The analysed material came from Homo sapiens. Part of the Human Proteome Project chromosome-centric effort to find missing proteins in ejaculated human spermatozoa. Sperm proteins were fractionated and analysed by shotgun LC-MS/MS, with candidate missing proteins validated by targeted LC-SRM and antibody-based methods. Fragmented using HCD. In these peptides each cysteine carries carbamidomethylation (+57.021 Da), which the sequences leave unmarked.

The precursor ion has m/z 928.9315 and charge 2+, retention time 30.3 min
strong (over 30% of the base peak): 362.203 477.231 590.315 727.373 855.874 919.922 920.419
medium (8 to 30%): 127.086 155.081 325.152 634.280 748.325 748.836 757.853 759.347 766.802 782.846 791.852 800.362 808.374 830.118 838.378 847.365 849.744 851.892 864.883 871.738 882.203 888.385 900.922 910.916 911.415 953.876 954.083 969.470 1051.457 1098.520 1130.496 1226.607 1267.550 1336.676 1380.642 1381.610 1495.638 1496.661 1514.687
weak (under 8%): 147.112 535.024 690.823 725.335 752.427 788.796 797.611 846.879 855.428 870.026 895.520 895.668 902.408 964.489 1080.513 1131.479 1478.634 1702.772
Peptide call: GPSTCQKENQHLDSQK
Confidence: 0.99
Could also be: none found
Modified residues: only the fixed ones
Precursor error: +0.1 ppm
Matched intensity: 72%
Stretches of unproven order: G1-P2, C5-Q6
Fragment assignments:
920.419: parent-NH3++
362.203: y(3)+
919.922: parent-H2O++
477.231: y(4)+
590.315: y(5)+
727.373: y(6)+
855.874: b(15)++
748.325: b(13)++
1098.520: y(9)+
1380.642: b(12)+
1226.607: y(10)+
808.374: y(13)++
1495.638: b(13)+
757.853: y(12)++
127.086: a(2)+
748.836: y(12)-H2O++
759.347: b(7)+
791.852: b(14)++
969.470: y(8)+
1267.550: b(11)+
1130.496: b(10)+
1514.687: y(12)+
847.365: b(15)-NH3++
1336.676: y(11)-H2O+
634.280: b(11)++
888.385: b(8)+
782.846: b(14)-H2O++
851.892: y(14)++
325.152: b(4)-H2O+
155.081: b(2)+
846.879: b(15)-H2O++
147.112: y(1)+
1702.772: y(14)+
1080.513: y(9)-H2O+
690.823: b(12)++
1478.634: b(13)-NH3+
855.428: y(7)+